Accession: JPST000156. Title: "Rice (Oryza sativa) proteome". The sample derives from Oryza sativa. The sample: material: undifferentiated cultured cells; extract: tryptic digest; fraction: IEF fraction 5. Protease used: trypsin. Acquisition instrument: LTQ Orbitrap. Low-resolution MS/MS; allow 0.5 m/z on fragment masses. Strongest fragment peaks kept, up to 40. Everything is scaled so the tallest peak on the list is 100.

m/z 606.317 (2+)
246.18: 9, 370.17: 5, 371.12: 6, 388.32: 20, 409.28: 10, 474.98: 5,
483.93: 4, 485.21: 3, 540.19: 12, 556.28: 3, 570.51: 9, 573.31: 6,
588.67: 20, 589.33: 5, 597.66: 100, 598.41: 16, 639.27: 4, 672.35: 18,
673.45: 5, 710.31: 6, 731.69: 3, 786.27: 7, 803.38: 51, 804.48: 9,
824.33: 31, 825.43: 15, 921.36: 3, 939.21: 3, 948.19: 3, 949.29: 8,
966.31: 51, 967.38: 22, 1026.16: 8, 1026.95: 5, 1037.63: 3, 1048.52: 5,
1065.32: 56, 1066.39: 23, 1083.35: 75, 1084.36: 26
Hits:
* KGSDNAVMYVK (99%)
Share of listed intensity explained: 90%
Neutral mass: 1210.619 Da
Order not shown by the fragments: none
Matched peaks:
  246.18 y2
  370.17 b4-H2O
  371.12 b4-NH3
  388.32 b4
  409.28 y3
  485.21 b5-NH3
  540.19 y4
  556.28 b6-NH3
  573.31 b6
  597.66 precursor-H2O++
  639.27 y5
  672.35 b7
  673.45 b7 13C
  710.31 y6
  786.27 b8-NH3
  803.38 b8
  804.48 b8 13C
  824.33 y7
  825.43 y7 13C
  921.36 y8-H2O
  939.21 y8
  948.19 b9-H2O
  949.29 b9-NH3
  966.31 b9
  967.38 b9 13C
  1026.16 y9
  1048.52 b10-NH3
  1065.32 b10
  1066.39 b10 13C
  1083.35 y10
  1084.36 y10 13C